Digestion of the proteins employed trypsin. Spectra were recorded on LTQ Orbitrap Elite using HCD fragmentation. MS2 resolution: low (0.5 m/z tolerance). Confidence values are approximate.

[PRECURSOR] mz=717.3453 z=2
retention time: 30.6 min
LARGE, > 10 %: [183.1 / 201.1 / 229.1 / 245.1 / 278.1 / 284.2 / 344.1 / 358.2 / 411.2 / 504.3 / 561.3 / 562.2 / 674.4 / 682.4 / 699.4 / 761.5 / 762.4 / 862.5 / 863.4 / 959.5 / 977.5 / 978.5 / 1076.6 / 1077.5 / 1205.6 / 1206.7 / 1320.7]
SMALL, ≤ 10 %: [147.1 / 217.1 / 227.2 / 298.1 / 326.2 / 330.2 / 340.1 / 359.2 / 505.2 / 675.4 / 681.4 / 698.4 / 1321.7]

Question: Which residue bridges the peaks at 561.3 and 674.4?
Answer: With a residue mass of 113.1, leucine or isoleucine (L/I) matches the gap of 113.1.

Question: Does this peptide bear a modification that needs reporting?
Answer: No modification to report.

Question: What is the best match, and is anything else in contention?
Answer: LDEVDTSLGPEMK
Estimated confidence: 99%

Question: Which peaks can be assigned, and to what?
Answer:
147.1: y1
201.1: a2
229.1: b2
278.1: y2
330.2: a3
340.1: b3-H2O
358.2: b3
359.2: b3 M+1
504.3: y4
505.2: y4 M+1
561.3: y5
562.2: y5 M+1
674.4: y6
675.4: y6 M+1
761.5: y7
762.4: y7 M+1
862.5: y8
863.4: y8 M+1
959.5: y9-H2O
977.5: y9
978.5: y9 M+1
1076.6: y10
1077.5: y10 M+1
1205.6: y11
1206.7: y11 M+1
1320.7: y12
1321.7: y12 M+1

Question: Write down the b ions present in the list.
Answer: b2 and b3.